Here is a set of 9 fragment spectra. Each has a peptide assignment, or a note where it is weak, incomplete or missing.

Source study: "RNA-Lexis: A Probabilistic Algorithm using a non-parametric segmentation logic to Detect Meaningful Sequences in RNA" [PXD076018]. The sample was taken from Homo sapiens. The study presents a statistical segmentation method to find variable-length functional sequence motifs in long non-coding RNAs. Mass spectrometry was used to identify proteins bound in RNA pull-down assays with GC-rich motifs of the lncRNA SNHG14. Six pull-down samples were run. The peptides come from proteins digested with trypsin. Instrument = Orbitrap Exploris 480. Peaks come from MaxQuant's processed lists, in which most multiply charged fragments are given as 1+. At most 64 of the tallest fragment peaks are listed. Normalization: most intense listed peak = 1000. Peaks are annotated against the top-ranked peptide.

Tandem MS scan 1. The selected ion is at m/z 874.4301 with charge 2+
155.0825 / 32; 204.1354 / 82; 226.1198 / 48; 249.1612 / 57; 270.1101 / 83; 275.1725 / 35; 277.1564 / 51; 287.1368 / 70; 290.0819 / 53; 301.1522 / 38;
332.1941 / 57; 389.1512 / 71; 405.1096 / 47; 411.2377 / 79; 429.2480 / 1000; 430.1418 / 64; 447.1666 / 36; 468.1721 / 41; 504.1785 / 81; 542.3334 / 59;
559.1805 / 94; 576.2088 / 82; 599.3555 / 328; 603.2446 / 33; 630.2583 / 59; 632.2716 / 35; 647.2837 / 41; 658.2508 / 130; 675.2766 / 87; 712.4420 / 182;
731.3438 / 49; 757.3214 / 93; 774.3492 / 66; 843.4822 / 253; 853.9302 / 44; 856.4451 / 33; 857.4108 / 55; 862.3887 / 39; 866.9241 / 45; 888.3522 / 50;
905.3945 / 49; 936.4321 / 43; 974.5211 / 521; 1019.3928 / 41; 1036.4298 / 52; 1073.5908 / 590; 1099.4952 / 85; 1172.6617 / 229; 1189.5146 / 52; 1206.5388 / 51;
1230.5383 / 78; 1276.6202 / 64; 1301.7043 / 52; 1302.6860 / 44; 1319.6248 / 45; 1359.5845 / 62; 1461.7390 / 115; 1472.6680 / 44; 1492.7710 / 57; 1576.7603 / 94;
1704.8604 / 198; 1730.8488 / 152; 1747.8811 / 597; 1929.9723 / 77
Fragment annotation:
internal PG	155.0825
y2	204.1354
internal PGA	226.1198
b2-NH3	270.1101
y3	275.1725
b2	287.1368
internal C(+57.02)E	290.0819
y4	332.1941
internal C(+57.02)EV	389.1512
internal DC(+57.02)E	405.1096
y5	429.2480
b3-NH3	430.1418
b3	447.1666
internal DC(+57.02)EV	504.1785
y6	542.3334
b4-NH3	559.1805
b4	576.2088
y7	599.3555
a5	647.2837
b5-NH3	658.2508
b5	675.2766
y8	712.4420
b6-NH3	757.3214
b6	774.3492
y9	843.4822
b7	905.3945
y10	974.5211
b8	1036.4298
y11	1073.5908
y12	1172.6617
b10-NH3	1189.5146
b10	1206.5388
y13	1301.7043
b11	1319.6248
y14	1461.7390
y15	1576.7603
Proposed peptide: (+43.01)-KDC(+57.02)EVVMMIGLPGAGK (probable, 90%)
Mass error: -0.6 ppm
Taxon: Homo sapiens

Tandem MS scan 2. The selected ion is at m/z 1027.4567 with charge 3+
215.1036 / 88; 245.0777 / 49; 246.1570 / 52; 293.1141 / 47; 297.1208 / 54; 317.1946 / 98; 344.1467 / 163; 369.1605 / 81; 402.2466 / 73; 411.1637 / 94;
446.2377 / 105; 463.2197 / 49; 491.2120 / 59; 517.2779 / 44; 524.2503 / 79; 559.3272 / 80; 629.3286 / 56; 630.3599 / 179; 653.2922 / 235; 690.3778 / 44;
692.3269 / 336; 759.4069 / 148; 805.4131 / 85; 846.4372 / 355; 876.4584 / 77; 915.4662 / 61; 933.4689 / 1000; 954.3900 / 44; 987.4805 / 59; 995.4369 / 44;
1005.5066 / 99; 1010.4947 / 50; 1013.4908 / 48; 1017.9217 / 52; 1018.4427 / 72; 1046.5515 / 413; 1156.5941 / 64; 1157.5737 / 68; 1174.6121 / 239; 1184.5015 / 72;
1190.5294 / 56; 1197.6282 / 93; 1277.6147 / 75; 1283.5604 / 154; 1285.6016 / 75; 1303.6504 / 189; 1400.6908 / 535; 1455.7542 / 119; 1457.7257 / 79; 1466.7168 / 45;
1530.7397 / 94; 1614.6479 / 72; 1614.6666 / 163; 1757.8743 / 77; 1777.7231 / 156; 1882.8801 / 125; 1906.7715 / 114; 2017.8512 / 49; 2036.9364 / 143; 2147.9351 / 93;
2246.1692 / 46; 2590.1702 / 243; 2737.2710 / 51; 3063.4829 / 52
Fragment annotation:
b2	215.1036
internal DE	245.0777
y2	246.1570
internal EY	293.1141
y3	317.1946
b3	344.1467
y4	446.2377
a4	463.2197
b4	491.2120
y5	559.3272
y6	630.3599
y7	759.4069
y8	846.4372
y9-H2O	915.4662
y9	933.4689
b17^2	1017.9217
y10	1046.5515
y11-H2O	1156.5941
y11-NH3	1157.5737
y11	1174.6121
b10-H2O	1184.5015
y21^2	1190.5294
b11-H2O	1283.5604
y12	1303.6504
y13	1466.7168
b15	1777.7231
b16	1906.7715
b18	2147.9351
y23	2590.1702
Proposed peptide: VDEFPLC(+57.02)GHM(+15.99)VS(-18.01)DEYEQLSSEALEAAR (outside chance, 15%); VDEFPLC(+57.02)GHM(+15.99)VSDE(-18.01)YEQLSSEALEAAR (outside chance, 15%); VDEFPLC(+57.02)GHM(+15.99)VSD(-18.01)EYEQLSSEALEAAR (outside chance, 15%); other (uncertain, 55%)
The site of the modification is ambiguous.

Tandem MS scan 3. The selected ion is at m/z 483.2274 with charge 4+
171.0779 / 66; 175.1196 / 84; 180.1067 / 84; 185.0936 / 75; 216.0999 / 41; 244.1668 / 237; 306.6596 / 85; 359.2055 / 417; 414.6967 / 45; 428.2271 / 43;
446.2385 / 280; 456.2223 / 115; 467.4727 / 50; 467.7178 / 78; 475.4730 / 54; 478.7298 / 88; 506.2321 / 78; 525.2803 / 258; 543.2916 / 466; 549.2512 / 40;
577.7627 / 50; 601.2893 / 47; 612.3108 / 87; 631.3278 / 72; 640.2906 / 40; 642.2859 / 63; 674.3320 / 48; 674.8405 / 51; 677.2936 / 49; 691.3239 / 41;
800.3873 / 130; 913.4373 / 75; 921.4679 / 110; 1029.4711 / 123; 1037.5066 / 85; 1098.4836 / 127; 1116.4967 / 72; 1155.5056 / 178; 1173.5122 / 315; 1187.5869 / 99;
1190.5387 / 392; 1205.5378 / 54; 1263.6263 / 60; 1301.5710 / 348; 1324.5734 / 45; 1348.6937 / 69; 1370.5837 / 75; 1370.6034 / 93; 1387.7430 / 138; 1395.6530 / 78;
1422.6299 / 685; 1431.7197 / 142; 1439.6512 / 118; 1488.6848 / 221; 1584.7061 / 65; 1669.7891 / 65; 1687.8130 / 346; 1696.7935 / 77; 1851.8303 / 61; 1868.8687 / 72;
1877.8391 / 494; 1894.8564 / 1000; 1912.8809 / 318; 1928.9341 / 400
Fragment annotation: none made
Proposed peptide: unknown

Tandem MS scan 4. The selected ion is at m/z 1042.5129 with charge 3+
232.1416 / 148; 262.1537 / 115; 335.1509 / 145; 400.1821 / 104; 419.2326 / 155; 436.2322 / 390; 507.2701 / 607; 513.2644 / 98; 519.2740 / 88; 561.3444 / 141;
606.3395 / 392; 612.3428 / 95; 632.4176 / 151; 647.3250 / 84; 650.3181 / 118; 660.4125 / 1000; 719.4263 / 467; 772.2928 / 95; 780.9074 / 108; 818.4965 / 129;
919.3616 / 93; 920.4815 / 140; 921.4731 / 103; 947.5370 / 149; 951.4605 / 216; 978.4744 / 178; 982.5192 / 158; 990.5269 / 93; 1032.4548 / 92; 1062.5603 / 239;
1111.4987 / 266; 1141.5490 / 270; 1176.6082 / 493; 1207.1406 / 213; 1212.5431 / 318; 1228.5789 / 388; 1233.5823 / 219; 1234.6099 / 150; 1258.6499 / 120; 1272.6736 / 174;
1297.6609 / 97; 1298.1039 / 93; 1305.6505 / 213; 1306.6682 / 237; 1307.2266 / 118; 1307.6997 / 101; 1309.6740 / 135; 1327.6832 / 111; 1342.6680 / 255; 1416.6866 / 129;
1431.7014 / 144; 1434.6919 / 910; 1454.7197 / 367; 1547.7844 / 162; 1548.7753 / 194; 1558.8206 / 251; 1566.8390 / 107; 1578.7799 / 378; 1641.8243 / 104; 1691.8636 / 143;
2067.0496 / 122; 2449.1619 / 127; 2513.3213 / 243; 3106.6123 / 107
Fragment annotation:
y2	232.1416
internal TAFV	419.2326
y4	436.2322
y5	507.2701
b5	561.3444
y6	606.3395
a6	632.4176
b6	660.4125
y7	719.4263
y8	818.4965
y9	947.5370
y10	1062.5603
y11	1176.6082
y22^2	1233.5823
y12	1305.6505
y13-H2O	1416.6866
b13	1431.7014
y13	1434.6919
y14	1547.7844
y14 M+1	1548.7753
b14	1578.7799
b15	1691.8636
Proposed peptide: KITAFVPNDGC(+57.02)LN(+0.98)FIEENDEVLVAGFGR (uncertain, 50%); KITAFVPN(+0.98)DGC(+57.02)LNFIEENDEVLVAGFGR (uncertain, 45%)
The site of the modification is ambiguous.
Taxon: Homo sapiens

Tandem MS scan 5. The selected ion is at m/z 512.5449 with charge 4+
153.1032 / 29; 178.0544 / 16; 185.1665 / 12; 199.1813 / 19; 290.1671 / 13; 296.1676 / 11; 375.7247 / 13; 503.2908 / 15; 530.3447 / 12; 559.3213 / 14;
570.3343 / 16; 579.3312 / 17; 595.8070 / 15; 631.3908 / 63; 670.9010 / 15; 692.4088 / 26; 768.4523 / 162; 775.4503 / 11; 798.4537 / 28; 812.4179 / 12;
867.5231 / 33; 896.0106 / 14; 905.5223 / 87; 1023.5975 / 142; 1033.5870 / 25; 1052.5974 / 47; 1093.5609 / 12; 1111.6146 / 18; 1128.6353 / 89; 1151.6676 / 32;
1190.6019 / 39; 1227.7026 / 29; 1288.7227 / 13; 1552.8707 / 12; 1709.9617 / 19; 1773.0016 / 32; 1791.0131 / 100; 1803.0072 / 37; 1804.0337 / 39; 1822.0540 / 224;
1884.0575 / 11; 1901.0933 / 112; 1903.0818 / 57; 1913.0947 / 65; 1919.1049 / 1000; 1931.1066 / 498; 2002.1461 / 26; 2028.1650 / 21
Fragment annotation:
y6-H2O^2	375.7247
y4	530.3447
y14^3	570.3343
internal PIRPD	579.3312
y5	631.3908
y11^2	670.9010
internal PIRPDI	692.4088
y6	768.4523
y7	867.5231
b9	1033.5870
y9-NH3	1111.6146
y9	1128.6353
y10	1227.7026
y13	1552.8707
y15-H2O	1804.0337
y15	1822.0540
y16-H2O	1901.0933
y16	1919.1049
Proposed peptide: (+57.02)-APIRPDIVNFVHTNLRK (probable, 85%); other (outside chance, 15%)
Mass error: +0.9 ppm
Taxon: Homo sapiens

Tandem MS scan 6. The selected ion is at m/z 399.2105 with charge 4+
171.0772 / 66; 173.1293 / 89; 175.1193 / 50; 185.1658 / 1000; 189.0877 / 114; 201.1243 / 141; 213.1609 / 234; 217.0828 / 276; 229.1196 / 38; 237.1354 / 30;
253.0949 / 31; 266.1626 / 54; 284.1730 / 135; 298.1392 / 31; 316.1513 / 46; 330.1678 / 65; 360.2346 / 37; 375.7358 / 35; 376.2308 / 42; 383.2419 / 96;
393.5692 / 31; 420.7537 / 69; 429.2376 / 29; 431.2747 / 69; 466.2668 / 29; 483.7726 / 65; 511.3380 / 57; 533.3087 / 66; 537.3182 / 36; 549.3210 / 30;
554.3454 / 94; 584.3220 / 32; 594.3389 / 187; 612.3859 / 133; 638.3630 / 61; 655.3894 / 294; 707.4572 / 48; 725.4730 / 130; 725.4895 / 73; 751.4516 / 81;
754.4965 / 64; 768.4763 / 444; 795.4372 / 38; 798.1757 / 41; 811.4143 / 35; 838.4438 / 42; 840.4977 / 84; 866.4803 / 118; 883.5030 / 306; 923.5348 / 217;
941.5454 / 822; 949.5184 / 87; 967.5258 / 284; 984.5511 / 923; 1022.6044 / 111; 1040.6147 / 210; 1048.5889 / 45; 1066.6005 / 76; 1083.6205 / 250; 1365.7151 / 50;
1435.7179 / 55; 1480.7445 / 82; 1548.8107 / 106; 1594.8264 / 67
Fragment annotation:
y1	175.1193
a2	201.1243
b2	229.1196
y2	360.2346
y3	431.2747
y4	594.3389
y10	1365.7151
y11	1480.7445
Proposed peptide: LDHKFDLMYAK(+57.02)R (uncertain, 40%); other (uncertain, 60%)

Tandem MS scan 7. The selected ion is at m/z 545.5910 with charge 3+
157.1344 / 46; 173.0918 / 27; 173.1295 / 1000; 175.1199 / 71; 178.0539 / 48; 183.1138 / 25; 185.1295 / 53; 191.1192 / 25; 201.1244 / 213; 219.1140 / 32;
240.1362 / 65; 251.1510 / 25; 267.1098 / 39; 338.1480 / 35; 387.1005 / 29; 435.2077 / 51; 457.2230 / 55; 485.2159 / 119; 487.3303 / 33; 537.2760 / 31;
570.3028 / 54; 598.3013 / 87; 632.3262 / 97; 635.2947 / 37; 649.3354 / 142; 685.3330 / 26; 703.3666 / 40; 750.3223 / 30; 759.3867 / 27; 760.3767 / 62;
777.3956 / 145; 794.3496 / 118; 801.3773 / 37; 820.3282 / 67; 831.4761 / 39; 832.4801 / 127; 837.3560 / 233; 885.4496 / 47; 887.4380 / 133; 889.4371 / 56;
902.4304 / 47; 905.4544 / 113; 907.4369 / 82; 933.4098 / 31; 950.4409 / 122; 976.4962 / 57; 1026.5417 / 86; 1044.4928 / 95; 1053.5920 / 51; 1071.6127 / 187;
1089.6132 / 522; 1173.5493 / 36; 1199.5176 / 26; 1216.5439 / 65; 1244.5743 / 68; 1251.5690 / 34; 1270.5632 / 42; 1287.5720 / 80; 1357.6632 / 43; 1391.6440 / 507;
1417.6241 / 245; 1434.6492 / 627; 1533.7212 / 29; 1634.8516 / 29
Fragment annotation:
a2	173.1295
y1	175.1199
b2-H2O	183.1138
internal FA-CO	191.1192
b2	201.1244
internal FA	219.1140
internal HI	251.1510
internal EH	267.1098
internal AEH	338.1480
internal FAEH	485.2159
y4	635.2947
b6	685.3330
y5	750.3223
y6-NH3	820.3282
y6	837.3560
b8	885.4496
y7-NH3	933.4098
y7	950.4409
y9-NH3	1199.5176
y9	1216.5439
y10-NH3	1270.5632
y10	1287.5720
y11-NH3	1417.6241
y11	1434.6492
y12	1533.7212
Proposed peptide: TVFAEHISDEC(+57.02)K(+43.01)R (probable, 85%); other (outside chance, 15%)
Mass error: -0.4 ppm
Taxon: Homo sapiens

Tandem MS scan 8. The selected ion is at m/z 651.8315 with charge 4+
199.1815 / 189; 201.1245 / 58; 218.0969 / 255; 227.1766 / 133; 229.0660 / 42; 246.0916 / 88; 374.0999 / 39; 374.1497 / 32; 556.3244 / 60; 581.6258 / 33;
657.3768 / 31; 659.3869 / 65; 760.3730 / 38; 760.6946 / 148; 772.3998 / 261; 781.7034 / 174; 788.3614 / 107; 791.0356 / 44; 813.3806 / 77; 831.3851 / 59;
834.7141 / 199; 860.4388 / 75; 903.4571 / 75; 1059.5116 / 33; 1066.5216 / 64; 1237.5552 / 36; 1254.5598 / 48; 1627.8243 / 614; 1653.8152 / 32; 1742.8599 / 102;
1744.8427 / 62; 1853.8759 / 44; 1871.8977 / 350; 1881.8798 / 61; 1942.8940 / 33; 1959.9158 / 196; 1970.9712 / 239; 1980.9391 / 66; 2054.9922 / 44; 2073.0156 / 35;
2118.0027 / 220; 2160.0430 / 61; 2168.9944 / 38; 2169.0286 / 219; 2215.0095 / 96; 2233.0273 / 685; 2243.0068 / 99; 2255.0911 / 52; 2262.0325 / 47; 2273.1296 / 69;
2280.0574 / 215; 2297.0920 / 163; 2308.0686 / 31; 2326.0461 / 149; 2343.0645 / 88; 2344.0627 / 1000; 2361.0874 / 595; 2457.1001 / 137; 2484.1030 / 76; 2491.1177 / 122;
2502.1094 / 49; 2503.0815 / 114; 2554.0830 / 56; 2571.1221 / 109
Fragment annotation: none made
Proposed peptide: unidentified

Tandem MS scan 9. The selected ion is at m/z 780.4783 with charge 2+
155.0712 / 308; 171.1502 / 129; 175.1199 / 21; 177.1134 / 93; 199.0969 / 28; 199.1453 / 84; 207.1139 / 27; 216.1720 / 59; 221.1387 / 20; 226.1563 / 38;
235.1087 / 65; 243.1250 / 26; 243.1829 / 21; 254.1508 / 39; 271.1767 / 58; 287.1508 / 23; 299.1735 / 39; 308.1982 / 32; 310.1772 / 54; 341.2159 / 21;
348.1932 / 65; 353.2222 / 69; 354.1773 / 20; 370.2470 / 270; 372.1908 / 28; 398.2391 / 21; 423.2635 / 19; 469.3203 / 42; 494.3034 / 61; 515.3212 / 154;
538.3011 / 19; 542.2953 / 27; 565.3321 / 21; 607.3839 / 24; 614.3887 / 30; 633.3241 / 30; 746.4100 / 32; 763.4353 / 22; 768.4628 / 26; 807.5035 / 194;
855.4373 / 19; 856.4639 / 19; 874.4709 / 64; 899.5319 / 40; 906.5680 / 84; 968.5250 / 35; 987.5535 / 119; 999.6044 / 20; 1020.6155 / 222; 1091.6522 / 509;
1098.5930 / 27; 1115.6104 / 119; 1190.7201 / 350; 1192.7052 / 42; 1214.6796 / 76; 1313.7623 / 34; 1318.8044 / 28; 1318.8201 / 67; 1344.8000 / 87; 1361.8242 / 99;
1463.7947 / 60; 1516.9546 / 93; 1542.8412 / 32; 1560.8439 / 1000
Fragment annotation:
a2	171.1502
b2	199.1453
internal VK(+43.01)-CO	243.1829
internal VK(+43.01)	271.1767
y2	310.1772
internal ALY	348.1932
b3-NH3	353.2222
b3	370.2470
internal ANVS	372.1908
y3	423.2635
b4	469.3203
y4	494.3034
y5	607.3839
y7	807.5035
y8	906.5680
y9	1020.6155
y10	1091.6522
y11	1190.7201
y12-NH3	1344.8000
y12	1361.8242
Proposed peptide: VVK(+43.01)VANVSLLALYK (probable, 90%)
Mass error: -1.7 ppm
Taxon: Homo sapiens